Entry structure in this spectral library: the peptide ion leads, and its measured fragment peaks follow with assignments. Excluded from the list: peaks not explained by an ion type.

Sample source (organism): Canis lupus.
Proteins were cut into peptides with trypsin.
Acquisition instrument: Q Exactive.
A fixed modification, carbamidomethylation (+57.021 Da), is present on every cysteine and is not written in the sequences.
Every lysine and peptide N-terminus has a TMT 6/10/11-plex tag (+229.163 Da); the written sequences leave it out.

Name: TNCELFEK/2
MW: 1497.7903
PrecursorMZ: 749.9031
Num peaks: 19
120.0802 100 imm. F
133.0423 18 imm. C(cam)
230.1693 81 intact tag
303.2207 8 a1
331.2182 6 b1
376.2730 35 y1
445.2597 5 b2
505.3183 11 y2
605.2840 5 b3
652.3854 12 y3
734.3372 7 b4
740.8911 6 prec-H2O++
741.3840 8 prec-NH3++
765.4697 7 y4
847.4068 9 b5
994.4741 7 b6
1054.5386 7 y6
1123.5237 10 b7
1168.5901 6 y7
Match probability: 99%